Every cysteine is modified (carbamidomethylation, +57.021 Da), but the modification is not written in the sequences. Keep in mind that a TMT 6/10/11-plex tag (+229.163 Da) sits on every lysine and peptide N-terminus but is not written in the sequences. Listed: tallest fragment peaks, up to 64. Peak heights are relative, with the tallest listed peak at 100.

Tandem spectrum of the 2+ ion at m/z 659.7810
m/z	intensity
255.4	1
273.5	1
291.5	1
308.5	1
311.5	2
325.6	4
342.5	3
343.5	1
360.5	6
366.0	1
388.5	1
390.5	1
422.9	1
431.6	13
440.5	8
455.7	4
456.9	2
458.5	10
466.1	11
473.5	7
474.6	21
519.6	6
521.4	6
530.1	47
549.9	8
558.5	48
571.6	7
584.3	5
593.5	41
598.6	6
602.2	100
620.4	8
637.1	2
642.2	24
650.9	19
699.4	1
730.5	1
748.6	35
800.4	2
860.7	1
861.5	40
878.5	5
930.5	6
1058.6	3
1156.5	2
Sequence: CETQLS[+79.9663]QGS (confidence 0.90); CETQLSQGS[+79.9663] (confidence 0.05)
Modifications: phosphorylation on S6
Monoisotopic mass: 1317.5475 Da
Error: -0.0 ppm
Explained intensity: 30%
Backbone bonds with an ion: 4 of 8
Protein match: Dedicator of cytokinesis protein 8 (DOCK8, Q8NF50)
Position in protein: 2091-2099
Precursor neutral mass: 1317.547 Da
Peak assignments, taking the likeliest candidate: 360.5 = y4-H3PO4+ | 440.5 = y4-H2O+ | 458.5 = y4+ | 473.5 = y5-H3PO4+ | 519.6 = b2+ | 571.6 = y5+ | 620.4 = b3+ | 650.9 = precursor-H2O++ | 748.6 = b4+ | 800.4 = y7+ | 861.5 = b5+ | 930.5 = b6-H3PO4+ | 1058.6 = b7-H3PO4+

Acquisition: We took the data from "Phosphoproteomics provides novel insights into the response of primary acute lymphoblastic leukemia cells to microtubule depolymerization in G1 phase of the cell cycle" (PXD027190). This one is from Homo sapiens. The sample: strain: ALL-5 primary acute lymphoblastic leukemia cells; material: cells (G1 phase, elutriated); health: acute lymphoblastic leukemia; medium: Iscove's Modified Dulbecco's Medium with supplements; extract: phosphopeptide enriched (TiO2 and Fe-NTA). Proteolysis: trypsin. Instrument: Orbitrap Fusion Lumos. Expect fragment mass errors of up to 0.5 m/z.